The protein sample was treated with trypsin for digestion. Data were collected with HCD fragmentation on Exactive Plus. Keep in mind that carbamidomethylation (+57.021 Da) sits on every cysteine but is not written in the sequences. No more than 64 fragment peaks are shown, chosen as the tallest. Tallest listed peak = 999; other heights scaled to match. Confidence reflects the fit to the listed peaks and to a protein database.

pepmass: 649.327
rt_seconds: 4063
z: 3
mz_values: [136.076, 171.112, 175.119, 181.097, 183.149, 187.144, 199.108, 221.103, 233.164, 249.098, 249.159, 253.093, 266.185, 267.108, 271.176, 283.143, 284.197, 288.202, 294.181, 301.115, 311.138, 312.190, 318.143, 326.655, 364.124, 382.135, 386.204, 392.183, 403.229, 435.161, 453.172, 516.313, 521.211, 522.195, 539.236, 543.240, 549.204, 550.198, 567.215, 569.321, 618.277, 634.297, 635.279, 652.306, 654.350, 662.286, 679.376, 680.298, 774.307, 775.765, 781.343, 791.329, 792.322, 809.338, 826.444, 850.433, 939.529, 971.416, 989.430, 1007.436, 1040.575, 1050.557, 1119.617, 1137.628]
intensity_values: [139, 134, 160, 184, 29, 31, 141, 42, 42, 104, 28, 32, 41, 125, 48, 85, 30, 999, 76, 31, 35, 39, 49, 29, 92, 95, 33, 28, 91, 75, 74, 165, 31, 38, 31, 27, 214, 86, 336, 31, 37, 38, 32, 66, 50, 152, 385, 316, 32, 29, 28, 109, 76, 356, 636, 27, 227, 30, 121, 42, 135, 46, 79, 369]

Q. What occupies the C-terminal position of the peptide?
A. Arginine [R].

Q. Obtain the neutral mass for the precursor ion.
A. 1944.959 Da, where the mass equals 3 times (m/z − 1.00728).

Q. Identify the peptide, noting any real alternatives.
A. EHDANIEPTIFYLDIR (99%)

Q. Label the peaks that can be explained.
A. 136.076 = immonium Y | 171.112 = PT-CO internal | 175.119 = y1+ | 181.097 = PT-H2O internal | 199.108 = PT internal | 249.098 = b2-H2O+ | 253.093 = HD internal | 267.108 = b2+ | 271.176 = y2-NH3+ | 283.143 = FY-CO internal | 288.202 = y2+ | 294.181 = PTI-H2O internal | 301.115 = DAN internal | 311.138 = FY internal | 312.190 = PTI internal | 364.124 = b3-H2O+ | 382.135 = b3+ | 386.204 = y3-NH3+ | 392.183 = YLD internal | 403.229 = y3+ | 435.161 = b4-H2O+ | 453.172 = b4+ | 516.313 = y4+ | 549.204 = b5-H2O+ | 567.215 = b5+ | 569.321 = y9++ | 634.297 = b11++ | 652.306 = a6+ | 662.286 = b6-H2O+ | 679.376 = y5+ | 680.298 = b6+ | 781.343 = a7+ | 791.329 = b7-H2O+ | 809.338 = b7+ | 826.444 = y6+ | 939.529 = y7+ | 989.430 = b9-H2O+ | 1007.436 = b9+ | 1040.575 = y8+ | 1119.617 = y9-H2O+ | 1137.628 = y9+

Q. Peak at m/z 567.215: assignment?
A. Ion: b5+. m/z: 567.215. Corresponds to the first 5 residues (EHDAN), charge 1+.

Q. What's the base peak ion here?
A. Ion: y2+. m/z: 288.202. Corresponds to the last 2 residues (IR), charge 1+.

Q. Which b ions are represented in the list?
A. b2, b3, b4, b5, b6, b7, b9 and b11.

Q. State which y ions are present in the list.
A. y1, y2, y3, y4, y5, y6, y7, y8 and y9.